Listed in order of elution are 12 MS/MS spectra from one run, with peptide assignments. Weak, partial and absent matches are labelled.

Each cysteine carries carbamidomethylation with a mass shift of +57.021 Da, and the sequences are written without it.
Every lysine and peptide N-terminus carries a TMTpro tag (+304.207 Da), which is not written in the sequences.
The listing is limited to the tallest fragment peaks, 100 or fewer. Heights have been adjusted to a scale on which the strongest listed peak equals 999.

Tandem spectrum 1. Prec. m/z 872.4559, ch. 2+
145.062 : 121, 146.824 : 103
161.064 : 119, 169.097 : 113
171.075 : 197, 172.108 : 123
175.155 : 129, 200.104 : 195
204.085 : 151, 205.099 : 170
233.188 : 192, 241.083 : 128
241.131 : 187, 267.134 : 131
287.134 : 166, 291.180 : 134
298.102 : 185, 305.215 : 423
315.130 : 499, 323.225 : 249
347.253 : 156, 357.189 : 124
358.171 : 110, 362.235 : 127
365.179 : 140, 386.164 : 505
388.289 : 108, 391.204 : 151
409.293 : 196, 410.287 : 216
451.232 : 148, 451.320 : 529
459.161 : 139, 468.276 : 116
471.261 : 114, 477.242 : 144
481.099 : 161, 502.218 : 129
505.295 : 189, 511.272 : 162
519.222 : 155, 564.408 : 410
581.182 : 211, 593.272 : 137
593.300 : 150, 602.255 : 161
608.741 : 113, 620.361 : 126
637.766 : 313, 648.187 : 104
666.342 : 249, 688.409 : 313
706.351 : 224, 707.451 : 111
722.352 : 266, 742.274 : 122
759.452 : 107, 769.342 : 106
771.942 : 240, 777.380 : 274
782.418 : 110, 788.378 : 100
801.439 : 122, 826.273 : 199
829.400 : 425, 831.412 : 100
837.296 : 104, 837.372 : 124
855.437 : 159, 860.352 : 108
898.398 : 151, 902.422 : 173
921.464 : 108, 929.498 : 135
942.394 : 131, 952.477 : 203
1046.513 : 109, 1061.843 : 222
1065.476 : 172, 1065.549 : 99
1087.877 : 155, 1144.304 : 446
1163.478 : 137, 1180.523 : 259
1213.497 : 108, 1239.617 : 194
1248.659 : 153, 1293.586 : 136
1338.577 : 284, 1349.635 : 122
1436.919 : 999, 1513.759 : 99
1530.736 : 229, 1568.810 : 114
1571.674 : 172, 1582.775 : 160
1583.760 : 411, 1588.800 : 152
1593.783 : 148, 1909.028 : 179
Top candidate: AED(-18.01)GENYDIK
ID confidence: very low, 25%
Other contenders: AEDGE(-18.01)NYDIK [very low, 15%]
The site of the modification is ambiguous.
Ion assignments (best match):
305.215,tag ion
451.320,y1
505.295,b2
564.408,y2
788.378,b5
902.422,b6
1065.476,b7
1163.478,b8-NH3
1180.523,b8
1239.617,y8
1293.586,b9

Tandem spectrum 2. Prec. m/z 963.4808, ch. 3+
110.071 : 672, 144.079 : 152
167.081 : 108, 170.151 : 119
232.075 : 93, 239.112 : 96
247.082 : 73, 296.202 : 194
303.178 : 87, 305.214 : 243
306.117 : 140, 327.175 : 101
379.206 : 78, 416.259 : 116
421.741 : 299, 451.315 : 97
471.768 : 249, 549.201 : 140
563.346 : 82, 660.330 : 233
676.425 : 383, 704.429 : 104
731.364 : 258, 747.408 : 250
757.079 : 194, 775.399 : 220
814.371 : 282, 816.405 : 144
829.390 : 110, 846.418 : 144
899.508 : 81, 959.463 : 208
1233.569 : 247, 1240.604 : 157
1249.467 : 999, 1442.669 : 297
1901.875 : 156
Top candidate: GTQLHEANQQLQFENNAEDLQR picked at isotope +1
ID confidence: high, 90%
Modifications: only the fixed ones
Elemental formula: C115[13C]7H192N36[15N]2O43
Species: Homo sapiens
Ion assignments:
110.071,imm(H)
303.178,y2
305.214,tag ion
379.206,int(QLH)
416.259,y3
563.346,a3
660.330,y5
704.429,b4
731.364,y6
959.463,y8

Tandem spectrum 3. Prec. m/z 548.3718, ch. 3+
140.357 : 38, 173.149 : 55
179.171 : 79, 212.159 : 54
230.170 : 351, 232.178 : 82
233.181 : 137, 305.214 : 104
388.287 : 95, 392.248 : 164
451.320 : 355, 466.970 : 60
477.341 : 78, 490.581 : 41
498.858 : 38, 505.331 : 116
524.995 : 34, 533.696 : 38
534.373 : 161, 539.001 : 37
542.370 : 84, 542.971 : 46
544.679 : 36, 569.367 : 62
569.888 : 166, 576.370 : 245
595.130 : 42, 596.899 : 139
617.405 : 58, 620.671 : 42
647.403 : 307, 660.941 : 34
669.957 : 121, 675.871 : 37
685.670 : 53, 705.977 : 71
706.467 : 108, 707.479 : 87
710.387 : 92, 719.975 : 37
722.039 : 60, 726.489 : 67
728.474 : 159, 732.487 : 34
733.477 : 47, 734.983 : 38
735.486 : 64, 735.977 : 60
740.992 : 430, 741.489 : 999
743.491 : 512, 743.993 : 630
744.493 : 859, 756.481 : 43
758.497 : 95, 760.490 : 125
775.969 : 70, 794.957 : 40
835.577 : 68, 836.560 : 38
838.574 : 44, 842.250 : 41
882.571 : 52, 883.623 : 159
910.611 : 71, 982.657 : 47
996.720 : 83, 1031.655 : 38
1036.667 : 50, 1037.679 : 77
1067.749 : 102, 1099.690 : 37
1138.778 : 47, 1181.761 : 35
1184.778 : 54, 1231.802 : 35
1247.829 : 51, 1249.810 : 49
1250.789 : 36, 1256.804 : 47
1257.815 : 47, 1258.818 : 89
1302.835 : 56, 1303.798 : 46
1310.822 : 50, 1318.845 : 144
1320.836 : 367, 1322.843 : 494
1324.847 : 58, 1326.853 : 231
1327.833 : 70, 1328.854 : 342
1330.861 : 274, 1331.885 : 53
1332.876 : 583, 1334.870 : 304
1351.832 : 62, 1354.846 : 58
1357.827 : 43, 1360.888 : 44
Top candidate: SLAALKK
ID confidence: very high, 99%
Modifications: only the fixed ones
Elemental formula: C57[13C]21H138N12[15N]6O18
Ion assignments:
305.214,tag ion
392.248,b1
451.320,y1
477.341,a2
498.858,y3^2
505.331,b2
534.373,y4^2
542.370,p-H2O^3
569.888,y5^2
576.370,b3
596.899,b6^2
647.403,b4
760.490,b5
883.623,y2
996.720,y3
1067.749,y4
1138.778,y5

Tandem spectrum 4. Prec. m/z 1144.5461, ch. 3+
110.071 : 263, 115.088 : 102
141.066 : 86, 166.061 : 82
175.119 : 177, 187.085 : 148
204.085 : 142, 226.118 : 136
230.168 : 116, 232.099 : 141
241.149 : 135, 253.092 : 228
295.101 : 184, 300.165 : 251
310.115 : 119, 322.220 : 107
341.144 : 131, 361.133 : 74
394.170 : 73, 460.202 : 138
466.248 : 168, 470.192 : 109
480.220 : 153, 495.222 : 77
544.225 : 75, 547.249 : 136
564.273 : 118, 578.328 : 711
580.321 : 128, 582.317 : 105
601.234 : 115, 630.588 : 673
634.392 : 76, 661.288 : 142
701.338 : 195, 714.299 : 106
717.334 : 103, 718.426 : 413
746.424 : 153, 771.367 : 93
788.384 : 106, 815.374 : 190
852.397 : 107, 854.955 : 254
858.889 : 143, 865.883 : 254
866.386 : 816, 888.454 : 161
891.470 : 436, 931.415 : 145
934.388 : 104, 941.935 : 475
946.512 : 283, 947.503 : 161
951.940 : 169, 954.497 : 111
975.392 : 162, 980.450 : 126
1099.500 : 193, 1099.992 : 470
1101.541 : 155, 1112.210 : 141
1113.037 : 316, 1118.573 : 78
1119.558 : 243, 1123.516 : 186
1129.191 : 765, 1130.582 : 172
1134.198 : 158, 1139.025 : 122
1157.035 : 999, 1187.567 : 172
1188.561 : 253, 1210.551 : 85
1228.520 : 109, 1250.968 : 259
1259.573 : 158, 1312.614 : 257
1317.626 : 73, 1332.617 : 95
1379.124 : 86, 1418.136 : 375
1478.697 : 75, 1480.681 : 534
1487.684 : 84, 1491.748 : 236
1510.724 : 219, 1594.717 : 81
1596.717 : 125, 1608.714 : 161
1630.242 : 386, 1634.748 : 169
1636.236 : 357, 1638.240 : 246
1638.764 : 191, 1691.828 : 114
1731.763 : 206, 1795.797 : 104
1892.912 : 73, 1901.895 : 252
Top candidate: CLPAAEGDPQGQGLHDGSFGPASGTLGQEDR picked at isotope +3
ID confidence: low, 50%
Ion assignments:
110.071,imm(H)
175.119,y1
547.249,y4
578.328,b2
718.426,a4
746.424,b4
865.883,y17^2
866.386,y17^2 isotope
941.935,y19-H2O^2
946.512,b6
1113.037,b19-NH3^2
1187.567,y12
1188.561,y12 isotope
1317.626,y13-NH3
1478.697,y15
1510.724,b12-H2O

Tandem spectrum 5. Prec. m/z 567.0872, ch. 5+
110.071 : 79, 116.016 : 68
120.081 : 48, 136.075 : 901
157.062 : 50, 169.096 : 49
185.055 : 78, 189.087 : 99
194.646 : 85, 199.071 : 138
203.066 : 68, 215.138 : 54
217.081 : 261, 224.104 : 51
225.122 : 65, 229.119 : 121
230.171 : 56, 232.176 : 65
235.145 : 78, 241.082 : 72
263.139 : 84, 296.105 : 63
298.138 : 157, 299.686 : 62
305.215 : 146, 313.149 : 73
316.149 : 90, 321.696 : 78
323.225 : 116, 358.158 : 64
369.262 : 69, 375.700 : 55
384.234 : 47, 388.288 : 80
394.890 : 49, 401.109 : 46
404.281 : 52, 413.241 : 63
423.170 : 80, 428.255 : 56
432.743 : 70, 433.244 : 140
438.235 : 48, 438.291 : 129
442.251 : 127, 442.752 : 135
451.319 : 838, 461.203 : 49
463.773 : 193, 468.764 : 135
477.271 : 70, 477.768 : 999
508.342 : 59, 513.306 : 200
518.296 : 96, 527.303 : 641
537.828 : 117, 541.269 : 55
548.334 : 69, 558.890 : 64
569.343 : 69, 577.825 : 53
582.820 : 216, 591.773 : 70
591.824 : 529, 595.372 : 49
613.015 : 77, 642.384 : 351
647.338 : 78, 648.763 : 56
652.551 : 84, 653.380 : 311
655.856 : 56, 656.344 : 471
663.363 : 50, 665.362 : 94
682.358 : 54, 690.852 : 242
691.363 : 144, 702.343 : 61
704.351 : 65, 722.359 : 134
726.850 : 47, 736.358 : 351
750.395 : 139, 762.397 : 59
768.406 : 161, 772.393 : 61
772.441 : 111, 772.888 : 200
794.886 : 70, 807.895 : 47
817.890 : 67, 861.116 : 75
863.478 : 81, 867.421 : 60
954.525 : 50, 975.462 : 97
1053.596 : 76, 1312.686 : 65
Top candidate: VHTPSGAVEECYVSELDSDK picked at isotope +1
ID confidence: very high, 99%
Modifications: only the fixed ones
Elemental formula: C109[13C]14H194N26[15N]4O43S
Species: Homo sapiens
Ion assignments:
110.071,imm(H)
136.075,imm(Y)
185.055,int(DS-H2O)
189.087,int(SE-CO)
199.071,int(SE-H2O)
203.066,int(DS)
217.081,int(SE)
229.119,int(VE)
235.145,int(YV-CO)
263.139,int(YV)
298.138,int(VSE-H2O)
305.215,tag ion
313.149,int(PSGA)
316.149,int(VSE)
321.696,b3^2
358.158,int(VEE)
375.700,y4-H2O^2
404.281,b1
423.170,int(CYV)
433.244,b6-H2O^2
442.251,b6^2
442.752,b6^2 isotope
451.319,y1
468.764,b7-H2O^2
477.768,b7^2
518.296,b8-H2O^2
527.303,b8^2
548.334,y2-H2O
582.820,b9-H2O^2
591.824,b9^2
642.384,b3
647.338,b10-H2O^2
653.380,y3
656.344,b10^2
736.358,b11^2
750.395,y4-H2O
768.406,y4
817.890,b12^2
863.478,y5-H2O
867.421,b13^2
954.525,b7
975.462,b15^2
1053.596,b8

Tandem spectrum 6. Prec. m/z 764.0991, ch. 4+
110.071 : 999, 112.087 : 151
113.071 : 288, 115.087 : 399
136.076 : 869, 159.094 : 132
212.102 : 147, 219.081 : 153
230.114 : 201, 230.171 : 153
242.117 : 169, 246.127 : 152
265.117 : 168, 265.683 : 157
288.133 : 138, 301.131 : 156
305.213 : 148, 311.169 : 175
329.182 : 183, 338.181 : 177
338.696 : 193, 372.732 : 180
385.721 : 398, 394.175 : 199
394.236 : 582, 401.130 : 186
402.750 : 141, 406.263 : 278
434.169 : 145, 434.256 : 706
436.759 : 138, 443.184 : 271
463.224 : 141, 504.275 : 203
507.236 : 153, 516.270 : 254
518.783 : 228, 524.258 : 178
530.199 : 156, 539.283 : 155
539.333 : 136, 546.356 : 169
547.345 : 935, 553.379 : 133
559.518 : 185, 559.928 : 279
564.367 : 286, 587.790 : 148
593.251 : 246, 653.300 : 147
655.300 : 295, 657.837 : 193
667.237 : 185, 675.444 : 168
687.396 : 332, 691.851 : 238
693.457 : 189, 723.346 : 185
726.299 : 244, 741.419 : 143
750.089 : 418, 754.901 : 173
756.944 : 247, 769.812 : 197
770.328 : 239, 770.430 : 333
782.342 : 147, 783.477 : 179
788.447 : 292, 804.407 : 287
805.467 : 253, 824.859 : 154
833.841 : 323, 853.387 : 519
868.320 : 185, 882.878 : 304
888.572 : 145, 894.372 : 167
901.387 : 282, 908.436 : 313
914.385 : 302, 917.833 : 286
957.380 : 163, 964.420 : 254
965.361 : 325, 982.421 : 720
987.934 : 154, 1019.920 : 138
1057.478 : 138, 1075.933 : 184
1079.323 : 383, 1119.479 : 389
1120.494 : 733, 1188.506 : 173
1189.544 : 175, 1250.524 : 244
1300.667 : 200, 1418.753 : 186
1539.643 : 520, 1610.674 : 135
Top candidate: EIRTQ(+0.98)YEAM(+15.99)ASSNMHEAEEWYR picked at isotope +1
ID confidence: moderate, 75%
Other contenders: EIRTQYEAM(+15.99)ASSN(+0.98)MHEAEEWYR picked at isotope +1 [very low, 10%]
Species: Homo sapiens
Ion assignments (best match):
110.071,imm(H)
112.087,imm(R-NH3)
136.076,imm(Y)
159.094,imm(W)
305.213,tag ion
338.181,y2
394.236,b4-NH3^2
402.750,b4^2
406.263,a1
434.256,b1
507.236,y3-NH3
524.258,y3
547.345,b2
653.300,y4
675.444,a3
726.299,y11^2
769.812,y12^2
782.342,y5
853.387,y6
914.385,y15^2
964.420,y7-H2O
982.421,y7
1119.479,y8
1250.524,y9

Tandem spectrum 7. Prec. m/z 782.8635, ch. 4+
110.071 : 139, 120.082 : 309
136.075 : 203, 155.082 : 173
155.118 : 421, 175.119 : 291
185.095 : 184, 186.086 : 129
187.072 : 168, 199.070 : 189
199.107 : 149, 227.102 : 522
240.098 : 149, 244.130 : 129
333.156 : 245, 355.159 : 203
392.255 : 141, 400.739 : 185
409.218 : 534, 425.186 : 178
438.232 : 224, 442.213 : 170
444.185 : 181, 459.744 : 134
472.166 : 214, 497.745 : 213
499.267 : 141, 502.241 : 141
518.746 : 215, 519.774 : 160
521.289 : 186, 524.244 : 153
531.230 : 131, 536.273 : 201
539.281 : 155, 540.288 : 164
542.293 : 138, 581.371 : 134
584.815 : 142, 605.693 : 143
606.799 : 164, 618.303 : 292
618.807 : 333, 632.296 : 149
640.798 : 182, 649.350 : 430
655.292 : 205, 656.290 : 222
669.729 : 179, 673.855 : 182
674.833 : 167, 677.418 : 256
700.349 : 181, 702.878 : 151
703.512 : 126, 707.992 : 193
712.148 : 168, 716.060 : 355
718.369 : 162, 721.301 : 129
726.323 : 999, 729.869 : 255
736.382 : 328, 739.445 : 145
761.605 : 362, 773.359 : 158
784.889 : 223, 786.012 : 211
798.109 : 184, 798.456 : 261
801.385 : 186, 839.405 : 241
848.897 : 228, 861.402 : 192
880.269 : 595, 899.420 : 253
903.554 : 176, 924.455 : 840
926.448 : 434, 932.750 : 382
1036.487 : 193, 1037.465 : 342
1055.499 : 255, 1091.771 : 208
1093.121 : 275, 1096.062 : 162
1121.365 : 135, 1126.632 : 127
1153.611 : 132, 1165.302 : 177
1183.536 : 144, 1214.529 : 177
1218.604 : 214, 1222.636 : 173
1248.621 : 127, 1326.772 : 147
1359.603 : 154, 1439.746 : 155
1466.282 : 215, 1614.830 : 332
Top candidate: SEQSSM(+15.99)SIEFGQESPEQSLAMDFSR picked at isotope +1
ID confidence: high, 95%
Modifications: oxidation on M6
Elemental formula: C124[13C]7H204N32[15N]2O50S2
Species: Homo sapiens
Ion assignments:
120.082,imm(F)
175.119,y1
333.156,int(FGQ)
355.159,y6-NH3^2
409.218,y3
518.746,y9-H2O^2
521.289,b2
524.244,y4
632.296,y11-NH3^2
640.798,y11^2
649.350,b3
655.292,y5
656.290,y5 isotope
718.369,b4-H2O
726.323,y6
736.382,b4
839.405,y7
926.448,y8
1036.487,y9-H2O
1037.465,y9-NH3
1183.536,y10
1359.603,y24-H2O^2

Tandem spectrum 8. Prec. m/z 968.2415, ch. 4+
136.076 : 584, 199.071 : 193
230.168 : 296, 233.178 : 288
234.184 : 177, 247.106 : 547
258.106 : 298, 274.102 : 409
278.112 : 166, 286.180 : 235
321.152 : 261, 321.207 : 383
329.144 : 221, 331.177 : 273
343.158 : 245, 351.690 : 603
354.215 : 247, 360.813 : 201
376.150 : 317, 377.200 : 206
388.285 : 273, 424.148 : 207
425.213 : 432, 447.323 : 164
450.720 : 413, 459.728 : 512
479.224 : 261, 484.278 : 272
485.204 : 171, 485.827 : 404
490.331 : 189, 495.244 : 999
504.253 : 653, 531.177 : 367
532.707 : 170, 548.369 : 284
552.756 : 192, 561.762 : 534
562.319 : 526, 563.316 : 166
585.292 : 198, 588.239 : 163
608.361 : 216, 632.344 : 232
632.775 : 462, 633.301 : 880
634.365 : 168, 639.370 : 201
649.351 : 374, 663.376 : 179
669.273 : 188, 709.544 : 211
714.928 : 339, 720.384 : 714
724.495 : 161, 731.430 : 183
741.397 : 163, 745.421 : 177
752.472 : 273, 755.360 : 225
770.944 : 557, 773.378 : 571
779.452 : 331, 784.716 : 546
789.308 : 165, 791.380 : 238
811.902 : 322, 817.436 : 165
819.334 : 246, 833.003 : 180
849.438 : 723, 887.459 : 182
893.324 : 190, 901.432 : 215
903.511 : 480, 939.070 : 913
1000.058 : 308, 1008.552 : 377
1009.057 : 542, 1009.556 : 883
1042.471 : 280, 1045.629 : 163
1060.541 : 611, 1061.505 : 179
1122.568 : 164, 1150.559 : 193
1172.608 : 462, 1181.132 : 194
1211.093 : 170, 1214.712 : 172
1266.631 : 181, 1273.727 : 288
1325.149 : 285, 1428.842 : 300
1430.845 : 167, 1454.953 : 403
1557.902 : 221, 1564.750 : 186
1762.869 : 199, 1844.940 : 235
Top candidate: GAESAESADAAIMNNDPNFTETIDESKK picked at isotope +2
ID confidence: high, 90%
Modifications: only the fixed ones
Elemental formula: C145[13C]21H266N36[15N]6O60S
Species: Homo sapiens
Ion assignments:
485.827,y3^2
562.319,b3
649.351,b4
714.928,y7^2
720.384,b5
770.944,y8-NH3^2
779.452,y8^2
849.438,b6
903.511,y10^2
1000.058,y12-H2O^2
1009.057,y12^2
1009.556,y12^2 isotope
1214.712,y5
1428.842,y7
1557.902,y8

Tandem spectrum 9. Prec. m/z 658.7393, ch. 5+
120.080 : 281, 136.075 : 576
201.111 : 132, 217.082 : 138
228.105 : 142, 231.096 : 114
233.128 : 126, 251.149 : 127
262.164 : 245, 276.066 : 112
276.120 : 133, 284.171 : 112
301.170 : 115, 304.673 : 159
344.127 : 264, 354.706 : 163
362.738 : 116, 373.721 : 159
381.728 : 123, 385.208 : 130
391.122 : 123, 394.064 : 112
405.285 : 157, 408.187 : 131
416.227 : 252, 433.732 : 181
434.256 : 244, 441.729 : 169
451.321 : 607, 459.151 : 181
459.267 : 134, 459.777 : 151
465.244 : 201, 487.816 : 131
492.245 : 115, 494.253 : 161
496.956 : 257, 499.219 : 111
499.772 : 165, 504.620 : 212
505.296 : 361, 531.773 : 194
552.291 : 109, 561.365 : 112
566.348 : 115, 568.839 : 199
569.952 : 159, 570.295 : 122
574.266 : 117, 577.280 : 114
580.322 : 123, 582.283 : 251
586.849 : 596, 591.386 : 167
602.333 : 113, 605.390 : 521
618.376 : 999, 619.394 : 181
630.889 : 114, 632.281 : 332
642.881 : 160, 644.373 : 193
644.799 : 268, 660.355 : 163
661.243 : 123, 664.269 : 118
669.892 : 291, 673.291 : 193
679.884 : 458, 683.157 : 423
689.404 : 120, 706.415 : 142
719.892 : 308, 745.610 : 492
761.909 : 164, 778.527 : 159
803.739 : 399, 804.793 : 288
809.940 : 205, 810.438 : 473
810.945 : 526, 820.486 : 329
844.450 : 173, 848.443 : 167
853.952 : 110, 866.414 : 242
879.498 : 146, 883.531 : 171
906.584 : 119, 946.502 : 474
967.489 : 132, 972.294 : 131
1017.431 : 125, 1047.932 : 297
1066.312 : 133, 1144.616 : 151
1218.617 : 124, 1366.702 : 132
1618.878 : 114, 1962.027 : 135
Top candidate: EALPMDTEVYESPYADPEEIRPK picked at isotope +2
ID confidence: high, 90%
Modifications: only the fixed ones
Elemental formula: C134[13C]14H229N29[15N]4O48S
Species: Homo sapiens
Ion assignments:
136.075,imm(Y)
344.127,int(PMD)
434.256,b1
451.321,y1
505.296,b2
586.849,y7^2
618.376,b3
644.373,y8^2
673.291,int(PMDTEV)
679.884,y9^2
809.940,y11^2
810.438,y11^2 isotope
810.945,y11^2 2nd isotope
844.450,y12-H2O^2
1618.878,y11

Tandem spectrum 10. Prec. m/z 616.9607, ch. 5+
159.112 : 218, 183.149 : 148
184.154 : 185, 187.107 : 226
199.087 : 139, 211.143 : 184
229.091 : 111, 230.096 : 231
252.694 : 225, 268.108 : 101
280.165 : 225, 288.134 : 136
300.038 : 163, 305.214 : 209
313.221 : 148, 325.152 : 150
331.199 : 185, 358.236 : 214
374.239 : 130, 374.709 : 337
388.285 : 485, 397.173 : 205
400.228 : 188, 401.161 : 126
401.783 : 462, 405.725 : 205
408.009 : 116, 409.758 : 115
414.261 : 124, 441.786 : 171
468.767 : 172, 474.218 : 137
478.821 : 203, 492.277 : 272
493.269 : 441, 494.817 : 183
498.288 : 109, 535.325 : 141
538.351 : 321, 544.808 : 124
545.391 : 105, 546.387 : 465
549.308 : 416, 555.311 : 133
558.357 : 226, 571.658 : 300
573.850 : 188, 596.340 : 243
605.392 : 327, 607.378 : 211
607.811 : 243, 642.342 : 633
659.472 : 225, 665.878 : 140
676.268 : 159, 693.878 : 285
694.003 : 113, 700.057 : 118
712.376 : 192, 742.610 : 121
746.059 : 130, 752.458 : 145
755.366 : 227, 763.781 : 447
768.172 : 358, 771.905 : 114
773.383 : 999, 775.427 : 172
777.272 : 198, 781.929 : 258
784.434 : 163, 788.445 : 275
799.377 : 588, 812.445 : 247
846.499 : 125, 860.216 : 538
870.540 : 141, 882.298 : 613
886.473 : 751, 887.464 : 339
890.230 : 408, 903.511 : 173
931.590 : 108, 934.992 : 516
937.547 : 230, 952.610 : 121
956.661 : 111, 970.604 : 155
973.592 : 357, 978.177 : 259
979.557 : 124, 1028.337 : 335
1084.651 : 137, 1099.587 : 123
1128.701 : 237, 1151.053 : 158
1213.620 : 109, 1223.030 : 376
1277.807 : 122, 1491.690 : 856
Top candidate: SYSMIVNNLLKPISVEGSSK picked at isotope +2
ID confidence: moderate, 70%
Ion assignments:
305.214,tag ion
538.351,y2
555.311,b2
607.378,y3-H2O
642.342,b3
755.366,b4-H2O
773.383,b4
886.473,b5
1099.587,b7
1213.620,b8

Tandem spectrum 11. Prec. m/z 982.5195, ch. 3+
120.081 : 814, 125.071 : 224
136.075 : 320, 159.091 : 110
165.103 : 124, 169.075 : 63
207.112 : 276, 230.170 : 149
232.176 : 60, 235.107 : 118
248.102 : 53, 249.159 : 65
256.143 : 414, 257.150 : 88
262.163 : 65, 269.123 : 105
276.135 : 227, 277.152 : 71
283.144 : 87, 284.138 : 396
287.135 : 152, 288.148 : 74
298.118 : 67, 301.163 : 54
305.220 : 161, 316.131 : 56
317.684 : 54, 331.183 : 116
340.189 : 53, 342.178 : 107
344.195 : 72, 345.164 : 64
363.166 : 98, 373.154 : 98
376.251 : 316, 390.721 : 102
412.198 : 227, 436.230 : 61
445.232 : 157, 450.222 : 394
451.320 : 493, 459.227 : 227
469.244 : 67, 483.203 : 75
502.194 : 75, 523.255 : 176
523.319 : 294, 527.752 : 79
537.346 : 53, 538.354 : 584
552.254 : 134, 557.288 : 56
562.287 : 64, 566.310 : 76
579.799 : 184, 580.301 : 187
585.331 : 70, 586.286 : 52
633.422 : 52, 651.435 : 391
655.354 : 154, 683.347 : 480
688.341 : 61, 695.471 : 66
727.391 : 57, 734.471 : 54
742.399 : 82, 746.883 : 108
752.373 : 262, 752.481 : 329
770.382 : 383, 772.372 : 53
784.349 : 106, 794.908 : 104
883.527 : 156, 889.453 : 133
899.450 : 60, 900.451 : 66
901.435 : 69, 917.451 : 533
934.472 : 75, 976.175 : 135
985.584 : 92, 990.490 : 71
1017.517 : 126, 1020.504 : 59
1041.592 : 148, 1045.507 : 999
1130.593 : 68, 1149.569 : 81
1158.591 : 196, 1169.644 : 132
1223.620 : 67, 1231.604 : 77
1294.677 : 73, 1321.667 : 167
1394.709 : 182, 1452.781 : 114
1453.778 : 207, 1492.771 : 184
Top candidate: AFCSFQIYAVPWQGTMTLSK picked at isotope +2
ID confidence: very high, 99%
Modifications: only the fixed ones
Elemental formula: C124[13C]14H209N27[15N]4O35S2
Species: Homo sapiens
Ion assignments:
120.081,imm(F)
136.075,imm(Y)
159.091,imm(W)
207.112,int(SF-CO)
235.107,int(SF)
249.159,int(IY-CO)
256.143,int(PW-CO)
269.123,int(QGT-H2O)
276.135,int(FQ)
277.152,int(IY)
284.138,int(PW)
287.135,int(QGT)
363.166,int(SFQ)
376.251,b1
412.198,int(PWQ)
451.320,y1
523.319,b2
538.354,y2
585.331,y8^2
633.422,y3-H2O
651.435,y3
655.354,a3
683.347,b3
734.471,y4-H2O
752.373,b4-H2O
752.481,y4
770.382,b4
883.527,y5
889.453,a5
917.451,b5
976.175,p-NH3^3
1017.517,a6
1041.592,y7
1045.507,b6
1130.593,a7
1158.591,b7
1169.644,y8
1321.667,b8
1452.781,y10
1453.778,y10 isotope

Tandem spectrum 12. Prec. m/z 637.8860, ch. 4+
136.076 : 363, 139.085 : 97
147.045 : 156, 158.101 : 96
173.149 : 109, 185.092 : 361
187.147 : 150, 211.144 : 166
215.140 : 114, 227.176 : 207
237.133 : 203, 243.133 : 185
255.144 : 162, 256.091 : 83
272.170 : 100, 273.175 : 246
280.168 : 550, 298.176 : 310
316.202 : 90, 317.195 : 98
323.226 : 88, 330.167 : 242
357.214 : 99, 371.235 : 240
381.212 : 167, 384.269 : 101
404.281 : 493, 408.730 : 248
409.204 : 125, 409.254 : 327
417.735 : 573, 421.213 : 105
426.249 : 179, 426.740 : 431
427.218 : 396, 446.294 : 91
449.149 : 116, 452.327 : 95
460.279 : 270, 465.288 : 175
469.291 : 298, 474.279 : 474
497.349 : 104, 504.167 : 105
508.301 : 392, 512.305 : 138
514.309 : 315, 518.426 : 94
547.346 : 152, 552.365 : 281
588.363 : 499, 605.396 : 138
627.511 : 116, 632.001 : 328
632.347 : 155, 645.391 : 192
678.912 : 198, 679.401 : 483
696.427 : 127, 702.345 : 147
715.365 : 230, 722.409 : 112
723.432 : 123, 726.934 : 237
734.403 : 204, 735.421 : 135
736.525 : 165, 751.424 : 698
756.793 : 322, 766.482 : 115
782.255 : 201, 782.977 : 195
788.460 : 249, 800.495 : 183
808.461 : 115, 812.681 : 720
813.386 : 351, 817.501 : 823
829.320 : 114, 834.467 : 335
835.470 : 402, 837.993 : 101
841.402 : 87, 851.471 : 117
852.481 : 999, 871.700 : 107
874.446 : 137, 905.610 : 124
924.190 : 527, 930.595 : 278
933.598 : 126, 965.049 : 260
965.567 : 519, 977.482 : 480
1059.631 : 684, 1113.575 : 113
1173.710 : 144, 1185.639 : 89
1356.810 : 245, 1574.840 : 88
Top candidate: VPSYTLILPSLELPVLHVPR picked at isotope +1
ID confidence: very high, 99%
Modifications: only the fixed ones
Elemental formula: C115[13C]7H200N26[15N]2O30
Species: Homo sapiens
Ion assignments:
136.076,imm(Y)
255.144,y2-NH3
272.170,y2
273.175,y7^3
280.168,int(LPS-H2O)
298.176,int(LPS)
330.167,int(SLE)
371.235,y3
404.281,b1
409.254,y7^2
427.218,int(PSLE)
508.301,y4
588.363,b3
678.912,y12^2
723.432,a4
726.934,y13-NH3^2
751.424,b4
782.977,y14-H2O^2
817.501,y7
834.467,b5-H2O
835.470,b5-H2O isotope
852.481,b5
930.595,y8
965.567,b6
1059.631,y9
1173.710,b8-H2O
1356.810,y12

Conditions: Source organism: Homo sapiens. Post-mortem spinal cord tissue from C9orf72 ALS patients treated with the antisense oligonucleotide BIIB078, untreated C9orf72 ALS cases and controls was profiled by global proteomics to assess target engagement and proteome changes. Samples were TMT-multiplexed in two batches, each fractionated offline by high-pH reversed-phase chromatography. Sample conditions: run type: fraction series; material: spinal cord tissue; extract: high-pH reversed-phase peptide fraction; fraction: 49. The proteins were cleaved with trypsin. Tandem mass spectra were obtained on Orbitrap Astral by means of HCD fragmentation.